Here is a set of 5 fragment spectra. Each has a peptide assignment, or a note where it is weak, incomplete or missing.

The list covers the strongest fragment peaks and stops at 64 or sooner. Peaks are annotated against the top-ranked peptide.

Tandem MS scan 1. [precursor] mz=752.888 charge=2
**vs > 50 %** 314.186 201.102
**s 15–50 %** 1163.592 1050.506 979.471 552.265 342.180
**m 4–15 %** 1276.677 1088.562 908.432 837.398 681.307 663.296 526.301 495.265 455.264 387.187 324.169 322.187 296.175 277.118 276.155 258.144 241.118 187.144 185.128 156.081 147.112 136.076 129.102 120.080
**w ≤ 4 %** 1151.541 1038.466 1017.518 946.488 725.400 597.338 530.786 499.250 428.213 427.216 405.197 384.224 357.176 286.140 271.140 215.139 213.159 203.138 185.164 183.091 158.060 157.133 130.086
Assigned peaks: y_1 +K = 147.11 | y_2 +E = 276.16 | y_3 +E = 405.20 | y_4 +F = 552.27 | y_5 +E = 681.31 | y_7 +GV = 837.40 | y_8 +A = 908.43 | y_9 +A = 979.47 | y_10 +A = 1050.51 | y_11 +L = 1163.59 | y_12 +L = 1276.68 | b_2 +(+42.01)-WL = 342.18 | b_3 +L = 455.26 | b_4 +A = 526.30 | b_5 +A = 597.34 | b_7 +AG = 725.40 | y_1-H2O = 129.10 | y_1-NH3 = 130.09 | y_2-H2O = 258.14 | y_3-H2O = 387.19 | y_5-H2O = 663.30 | b_2-H2O = 324.17 | a_1 = 201.10 | a_2 = 314.19 | internal-LA-CO = 157.13 | internal-LA = 185.13 | internal-AAAG = 271.14 | internal-EF = 277.12 | internal-GVE = 286.14 | internal-AGVE = 357.18 | Imm-F = 120.08
Peptide matches:
- (+42.01)-WLLAAAGVEFEEK (prob. 0.99)
Modifications: acetylation on the N-terminus

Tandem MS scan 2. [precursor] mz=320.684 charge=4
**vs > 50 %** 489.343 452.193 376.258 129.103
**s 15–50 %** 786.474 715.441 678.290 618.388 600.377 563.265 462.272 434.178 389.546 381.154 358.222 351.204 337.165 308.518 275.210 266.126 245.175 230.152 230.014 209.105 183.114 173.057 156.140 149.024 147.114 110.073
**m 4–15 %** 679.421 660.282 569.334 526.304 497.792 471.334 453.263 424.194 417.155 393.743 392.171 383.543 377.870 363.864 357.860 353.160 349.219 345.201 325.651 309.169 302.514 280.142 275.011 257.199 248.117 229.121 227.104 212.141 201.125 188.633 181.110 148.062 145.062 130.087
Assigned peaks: y_1 +K = 147.11 | y_2 +K = 275.21 | y_3 +T = 376.26 | y_3^2 = 188.63 | y_4 +L = 489.34 | y_4^2 = 245.18 | y_5 +E = 618.39 | y_6 +P = 715.44 | y_6^2 = 358.22 | y_7 +A = 786.47 | y_7^2 = 393.74 | y_8^2 +H = 462.27 | y_8^3 = 308.52 | y_9^2 +A = 497.79 | y_10^2 +G = 526.30 | y_10^3 = 351.20 | y_11^3 +D = 389.55 | b_2 +LD = 229.12 | y_1-H2O = 129.10 | y_1-NH3 = 130.09 | y_2-H2O = 257.20 | y_4-H2O = 471.33 | y_5-H2O = 600.38 | y_6-H2O^2 = 349.22 | y_8-H2O^2 = 453.26 | a_2 = 201.13 | internal-DG-CO = 145.06 | internal-DG = 173.06 | internal-AH-CO = 181.11 | internal-AH = 209.11 | internal-TK-H2O = 212.14 | internal-PE = 227.10 | internal-TK = 230.15 | internal-GAH = 266.13 | internal-AHA = 280.14 | internal-GAHA = 337.17 | internal-DGAH = 381.15 | internal-PELTK = 569.33 | Imm-H = 110.07
Peptide matches:
- LDGAHAPELTKK (prob. 0.99)
Modifications: none

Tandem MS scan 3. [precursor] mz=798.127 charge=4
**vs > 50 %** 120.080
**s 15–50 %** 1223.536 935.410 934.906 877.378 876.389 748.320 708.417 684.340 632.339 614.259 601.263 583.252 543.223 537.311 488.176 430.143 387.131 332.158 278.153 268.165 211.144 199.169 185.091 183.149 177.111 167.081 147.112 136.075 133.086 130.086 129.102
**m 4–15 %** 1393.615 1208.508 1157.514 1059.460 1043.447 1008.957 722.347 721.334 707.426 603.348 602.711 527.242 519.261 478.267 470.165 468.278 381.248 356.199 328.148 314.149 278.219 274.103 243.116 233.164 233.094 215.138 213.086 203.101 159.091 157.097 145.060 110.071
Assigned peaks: y_1 +K = 147.11 | y_2 +M = 278.15 | y_4 +SI = 478.27 | b_3 +C(+57.02)PE = 387.13 | b_4 +T = 488.18 | b_5 +L = 601.26 | b_7 +FQ = 876.39 | y_1-H2O = 129.10 | y_1-NH3 = 130.09 | b_4-H2O = 470.17 | b_5-H2O = 583.25 | b_9-NH3 = 1043.45 | internal-PSF-H2O = 314.15 | internal-PET = 328.15 | internal-PSF = 332.16 | Imm-H = 110.07 | Imm-F = 120.08 | Imm-Y = 136.08
Peptide matches:
- C(+57.02)PETLFQPSFIGMESAGIHETTYNSIMK isolated at M+1 (prob. 0.85)
- none of these (prob. 0.15)
Modifications: carbamidomethylation on C1

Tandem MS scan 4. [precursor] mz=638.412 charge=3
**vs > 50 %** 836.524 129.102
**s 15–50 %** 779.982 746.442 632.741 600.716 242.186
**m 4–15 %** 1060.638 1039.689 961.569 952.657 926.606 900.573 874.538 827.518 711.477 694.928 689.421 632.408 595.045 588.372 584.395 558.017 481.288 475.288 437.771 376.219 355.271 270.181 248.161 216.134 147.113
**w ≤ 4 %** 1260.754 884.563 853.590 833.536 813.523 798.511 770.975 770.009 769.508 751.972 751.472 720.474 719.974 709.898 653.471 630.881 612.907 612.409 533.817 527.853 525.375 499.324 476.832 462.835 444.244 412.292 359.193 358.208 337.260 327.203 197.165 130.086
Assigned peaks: y_1 +K = 147.11 | y_2 +T = 248.16 | y_3 +Q = 376.22 | y_4 +V = 475.29 | y_5 +L = 588.37 | y_6 +T = 689.42 | y_7 +G = 746.44 | y_8 +K = 874.54 | y_8^2 = 437.77 | y_9 +S = 961.57 | y_9^2 = 481.29 | y_10 +V = 1060.64 | y_12 +SL = 1260.75 | y_12^2 = 630.88 | y_13^2 +K = 694.93 | y_14^2 +L = 751.47 | y_15^2 +G = 779.98 | y_16^2 +L = 836.52 | y_16^3 = 558.02 | y_17^2 +K = 900.57 | y_17^3 = 600.72 | b_2 +IK = 242.19 | b_3 +L = 355.27 | b_4 +G = 412.29 | b_5 +L = 525.38 | b_6 +K = 653.47 | b_8 +SL = 853.59 | b_9 +V = 952.66 | b_9^2 = 476.83 | b_10 +S = 1039.69 | b_11^2 +K = 584.40 | b_12^2 +G = 612.91 | b_14^2 +TL = 719.97 | b_15^2 +V = 769.51 | b_16^2 +Q = 833.54 | y_1-H2O = 129.10 | y_1-NH3 = 130.09 | y_3-H2O = 358.21 | y_3-NH3 = 359.19 | y_15-H2O^2 = 770.98 | y_16-H2O^2 = 827.52 | b_3-H2O = 337.26 | precursor-H2O^3 = 632.41 | precursor-NH3^3 = 632.74 | internal-KS = 216.13 | b_14^2 M+1 = 720.47 | y_14^2 M+1 = 751.97 | b_15^2 M+1 = 770.01
Peptide matches:
- IKLGLKSLVSKGTLVQTK (prob. 0.50)
- IKLGIKSLVSKGTLVQTK (prob. 0.50)
The I/L forms fit the peaks equally well.

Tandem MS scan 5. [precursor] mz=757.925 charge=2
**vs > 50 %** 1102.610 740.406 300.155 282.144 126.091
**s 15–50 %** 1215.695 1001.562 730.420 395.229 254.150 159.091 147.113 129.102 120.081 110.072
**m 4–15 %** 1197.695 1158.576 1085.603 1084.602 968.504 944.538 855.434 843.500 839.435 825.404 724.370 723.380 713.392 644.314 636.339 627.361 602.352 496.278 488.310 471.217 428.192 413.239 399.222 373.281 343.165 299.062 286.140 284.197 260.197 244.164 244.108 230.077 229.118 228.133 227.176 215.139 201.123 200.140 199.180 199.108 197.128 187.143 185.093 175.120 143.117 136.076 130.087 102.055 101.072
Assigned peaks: y_1 +K = 147.11 | y_2 +L = 260.20 | y_3 +I = 373.28 | y_4 +D = 488.31 | y_5 +N = 602.35 | y_7 +IQ = 843.50 | y_8 +T = 944.54 | y_9 +G = 1001.56 | y_10 +T = 1102.61 | y_11 +L = 1215.70 | b_2 +(+42.01)-EK = 300.16 | b_3 +L = 413.24 | y_1-H2O = 129.10 | y_1-NH3 = 130.09 | y_10-H2O = 1084.60 | b_2-H2O = 282.14 | b_3-H2O = 395.23 | b_4-H2O = 496.28 | internal-LT-CO = 187.14 | internal-LT-H2O = 197.13 | internal-IL-CO = 199.18 | internal-DI-CO = 201.12 | internal-LT = 215.14 | internal-IL = 227.18 | internal-DI = 229.12 | internal-ND = 230.08 | internal-IQND = 471.22 | Imm-Q = 101.07 | Imm-E = 102.06 | y_10-H2O M+1 = 1085.60
Peptide matches:
- (+42.01)-EKLTGTIQNDILK (prob. 0.95)
Modifications: acetylation on the N-terminus

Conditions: Organism of origin: Homo sapiens. The proteins were cleaved with trypsin. The fragmentation method was HCD.